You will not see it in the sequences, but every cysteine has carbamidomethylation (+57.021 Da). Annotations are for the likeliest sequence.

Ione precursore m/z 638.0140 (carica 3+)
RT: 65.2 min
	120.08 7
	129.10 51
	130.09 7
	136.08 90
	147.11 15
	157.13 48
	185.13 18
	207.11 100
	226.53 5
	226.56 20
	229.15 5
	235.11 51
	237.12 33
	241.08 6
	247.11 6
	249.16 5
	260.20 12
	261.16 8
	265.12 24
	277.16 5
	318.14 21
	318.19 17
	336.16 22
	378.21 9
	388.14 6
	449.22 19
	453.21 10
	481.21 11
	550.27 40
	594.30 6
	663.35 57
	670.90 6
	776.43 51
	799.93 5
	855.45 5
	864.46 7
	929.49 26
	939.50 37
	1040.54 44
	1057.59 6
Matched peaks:
y1-H2O: 129.10
y1-NH3: 130.09
y1: 147.11
a2: 157.13
b2: 185.13
y2: 260.20
int EEE: 388.14
y13++: 670.90
y15++: 799.93
b8: 855.45
y16++: 864.46
y9: 929.49
y10: 1057.59
ID: AIEEEIGIKPGEVTADLK
P(correct): 90%
PTMs: none | Elemental formula: C84H142N20O30 | Precursor error: +0.1 ppm | Explained intensity: 23% | Bonds covered: 7 of 17 | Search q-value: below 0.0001 | Residues the ladder does not order: A1-I2, I6-I8, P10-D16
Probably co-isolated: AYTYILTMGNK [z=2] - b2 235.11, y2 261.16, b3 336.16, y4 449.22, y5 550.27, y6 663.35, y7 776.43, y8 939.50, y9 1040.54

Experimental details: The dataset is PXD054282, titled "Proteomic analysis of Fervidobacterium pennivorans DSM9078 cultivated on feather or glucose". Sample: Fervidobacterium pennivorans DSM 9078. Conditions of this sample: strain: DSM 9078; genome: CP003260. Enzyme used for proteolysis: trypsin. Recorded on Orbitrap Exploris 480.